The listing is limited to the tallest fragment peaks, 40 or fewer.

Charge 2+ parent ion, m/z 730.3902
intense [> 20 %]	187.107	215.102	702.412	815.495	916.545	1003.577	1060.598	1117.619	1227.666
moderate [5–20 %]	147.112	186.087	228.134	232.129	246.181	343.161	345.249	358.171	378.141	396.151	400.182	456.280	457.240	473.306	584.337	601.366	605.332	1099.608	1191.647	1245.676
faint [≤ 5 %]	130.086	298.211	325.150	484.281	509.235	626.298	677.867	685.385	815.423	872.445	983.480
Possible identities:
  DVQGGSTITQQVVK (0.99)
PTMs: none
Molecular formula: C61H106N18O23
Theoretical neutral mass: 1458.7678 Da
Precursor error: -1.4 ppm
Explained intensity: 89%
Cleavages seen: 12 of 13
Protein: Monofunctional glycosyltransferase (mgt, Q99T05)
Protein's organism: Staphylococcus aureus
Peaks accounted for: 147.112: y1; 246.181: y2; 345.249: y3; 473.306: y4; 601.366: y5; 702.412: y6; 815.495: y7; 916.545: y8; 1003.577: y9; 1060.598: y10; 1117.619: y11; 1245.676: y12; 215.102: b2; 343.161: b3; 400.182: b4; 130.086: y1-NH3; 456.280: y4-NH3; 584.337: y5-NH3; 685.385: y6-NH3; 1099.608: y11-H2O; 1227.666: y12-H2O; 325.150: b3-H2O; 187.107: a2; 186.087: internal QG; 228.134: internal VQ; 358.171: internal TQQ; 457.240: internal TQQV

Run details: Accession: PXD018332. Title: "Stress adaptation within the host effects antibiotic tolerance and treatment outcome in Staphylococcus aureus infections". Organism of origin: Staphylococcus aureus. The sample: extract: insoluble protein fraction, trypsin digest. Digestion: trypsin. Instrument | Q Exactive.